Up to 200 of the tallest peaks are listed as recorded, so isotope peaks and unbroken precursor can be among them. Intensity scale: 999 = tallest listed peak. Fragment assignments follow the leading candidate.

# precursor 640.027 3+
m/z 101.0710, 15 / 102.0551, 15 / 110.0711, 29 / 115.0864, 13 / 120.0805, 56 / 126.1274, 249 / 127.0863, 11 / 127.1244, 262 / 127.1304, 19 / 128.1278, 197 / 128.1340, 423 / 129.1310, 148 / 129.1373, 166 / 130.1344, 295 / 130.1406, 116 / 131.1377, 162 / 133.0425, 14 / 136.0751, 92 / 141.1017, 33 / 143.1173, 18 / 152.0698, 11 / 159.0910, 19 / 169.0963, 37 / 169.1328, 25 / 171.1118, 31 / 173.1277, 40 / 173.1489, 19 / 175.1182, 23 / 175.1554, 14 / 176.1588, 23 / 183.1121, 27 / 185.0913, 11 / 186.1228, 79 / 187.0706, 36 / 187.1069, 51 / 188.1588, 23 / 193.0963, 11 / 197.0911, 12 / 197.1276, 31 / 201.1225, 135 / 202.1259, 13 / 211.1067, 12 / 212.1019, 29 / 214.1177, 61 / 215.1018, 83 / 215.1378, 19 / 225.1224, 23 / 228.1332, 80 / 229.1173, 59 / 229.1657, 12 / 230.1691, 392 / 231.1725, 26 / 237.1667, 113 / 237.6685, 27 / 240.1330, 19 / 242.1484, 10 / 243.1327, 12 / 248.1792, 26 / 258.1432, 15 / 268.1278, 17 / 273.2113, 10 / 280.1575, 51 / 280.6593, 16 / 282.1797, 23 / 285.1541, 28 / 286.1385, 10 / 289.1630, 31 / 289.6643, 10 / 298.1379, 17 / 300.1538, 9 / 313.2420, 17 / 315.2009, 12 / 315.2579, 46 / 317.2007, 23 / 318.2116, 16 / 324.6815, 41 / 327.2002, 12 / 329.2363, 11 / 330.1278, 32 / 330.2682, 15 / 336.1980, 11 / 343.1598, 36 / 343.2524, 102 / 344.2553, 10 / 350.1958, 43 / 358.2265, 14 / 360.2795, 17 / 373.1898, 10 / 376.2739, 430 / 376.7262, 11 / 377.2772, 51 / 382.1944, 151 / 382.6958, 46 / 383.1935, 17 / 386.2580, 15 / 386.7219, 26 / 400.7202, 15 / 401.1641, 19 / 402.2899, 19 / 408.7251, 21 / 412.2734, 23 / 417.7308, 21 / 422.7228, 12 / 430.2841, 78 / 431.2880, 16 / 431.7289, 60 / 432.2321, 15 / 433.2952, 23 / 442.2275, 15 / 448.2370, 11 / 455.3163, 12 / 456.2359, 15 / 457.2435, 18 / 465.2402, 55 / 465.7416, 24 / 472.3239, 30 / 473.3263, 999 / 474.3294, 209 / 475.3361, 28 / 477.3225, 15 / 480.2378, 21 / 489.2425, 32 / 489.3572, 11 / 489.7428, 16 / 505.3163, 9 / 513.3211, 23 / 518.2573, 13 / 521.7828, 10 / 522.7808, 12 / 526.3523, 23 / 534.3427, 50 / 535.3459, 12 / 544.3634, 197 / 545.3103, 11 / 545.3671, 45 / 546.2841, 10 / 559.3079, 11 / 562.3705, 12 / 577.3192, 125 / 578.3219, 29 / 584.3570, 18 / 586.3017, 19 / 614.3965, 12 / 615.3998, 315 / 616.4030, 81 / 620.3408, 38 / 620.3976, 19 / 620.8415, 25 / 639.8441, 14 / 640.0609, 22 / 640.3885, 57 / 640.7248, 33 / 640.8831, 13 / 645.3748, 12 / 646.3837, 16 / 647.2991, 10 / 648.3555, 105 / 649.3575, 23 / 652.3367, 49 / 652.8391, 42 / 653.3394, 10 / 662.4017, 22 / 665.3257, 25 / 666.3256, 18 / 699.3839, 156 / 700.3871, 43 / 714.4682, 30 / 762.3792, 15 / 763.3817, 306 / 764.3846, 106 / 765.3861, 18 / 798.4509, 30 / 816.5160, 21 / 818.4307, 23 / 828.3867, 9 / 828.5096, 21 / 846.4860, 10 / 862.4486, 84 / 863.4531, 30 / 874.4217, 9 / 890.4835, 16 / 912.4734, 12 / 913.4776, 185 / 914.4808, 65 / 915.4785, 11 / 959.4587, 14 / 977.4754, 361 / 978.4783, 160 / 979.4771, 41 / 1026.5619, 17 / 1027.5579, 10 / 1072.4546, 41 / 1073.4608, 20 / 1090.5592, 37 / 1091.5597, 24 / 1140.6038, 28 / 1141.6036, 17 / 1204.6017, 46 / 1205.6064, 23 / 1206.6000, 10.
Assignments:
473.3263	y2
376.2739	y1
128.1340	tag reporter
230.1691	tag ion
977.4754	b7
615.3998	y4
763.3817	b5
130.1344	tag reporter
127.1244	tag reporter
126.1274	tag reporter
474.3294	y2 iso1
544.3634	y3
128.1278	tag reporter
913.4776	b7-64
129.1373	tag reporter
131.1377	tag reporter
978.4783	b7 iso1
699.3839	b5-64
129.1310	tag reporter
201.1225	DL-28 internal
577.3192	b3
130.1406	tag reporter
237.1667	y2^2
764.3846	b5 iso1
648.3555	b4
343.2524	b1
862.4486	b6
215.1018	DV internal
616.4030	y4 iso1
228.1332	LN internal
186.1228	NV-28 internal
430.2841	b2
914.4808	b7-64 iso1
214.1177	NV internal
229.1173	DL internal
187.1069	DV-28 internal
377.2772	y1 iso1
1204.6017	b9
315.2579	a1
545.3671	y3 iso1
700.3871	b5-64 iso1
979.4771	b7 iso2
1090.5592	b8
169.0963	AP internal
187.0706	AD internal
343.1598	DLN internal
141.1017	AP-28 internal
330.1278	DVD internal
171.1118	VA internal
863.4531	b6 iso1
714.4682	y5
798.4509	b6-64
578.3219	b3 iso1
1140.6038	b9-64
285.1541	NVA internal
475.3361	y2 iso2
237.6685	y2^2 iso1
231.1725	tag ion iso1
1091.5597	b8 iso1
1205.6064	b9 iso1
513.3211	b3-64
526.3523	y3-18
412.2734	b2-18
649.3575	b4 iso1
828.5096	y6
402.2899	a2
127.1304	tag reporter
401.1641	ADVD internal
240.1330	AAP internal
765.3861	b5 iso2
584.3570	b4-64
143.1173	VA-28 internal
1026.5619	b8-64
1141.6036	b9-64 iso1
431.2880	b2 iso1
442.2275	VDLN internal
959.4587	b7-18
202.1259	DL-28 internal iso1
327.2002	LNV internal
455.3163	y2-18
559.3079	b3-18
915.4785	b7-64 iso2
242.1484	VAA internal
1206.6000	b9 iso2
286.1385	ADV internal
1027.5579	b8-64 iso1
344.2553	b1 iso1
Peptide call: (tmt)-ISM(ox)ADVDLNVAAPK(tmt), probability 99%
PTMs: a TMT 6/10/11-plex tag on the N-terminus, oxidation on M3 and a TMT 6/10/11-plex tag on K14; Chemical formula: C78[13C]8H146N18[15N]2O26S; Monoisotopic mass: 1917.0647 Da; Matched intensity: 77%; Species: Mus musculus; Measured neutral mass: 1917.059 Da; Order not shown by the fragments: none

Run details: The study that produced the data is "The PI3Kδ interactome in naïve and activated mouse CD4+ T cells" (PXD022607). Sample species: Mus musculus. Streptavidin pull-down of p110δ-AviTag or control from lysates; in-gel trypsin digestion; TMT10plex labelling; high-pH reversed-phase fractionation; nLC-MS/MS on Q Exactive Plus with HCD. The sample: material: CD4+ T cell blasts; extract: streptavidin affinity purification; mixed: p110δ-AviTag vs control pull-down, unstimulated vs TCR-stimulated. Proteins were cut into peptides with trypsin. The spectra come from Q Exactive Plus, and fragmentation was by HCD.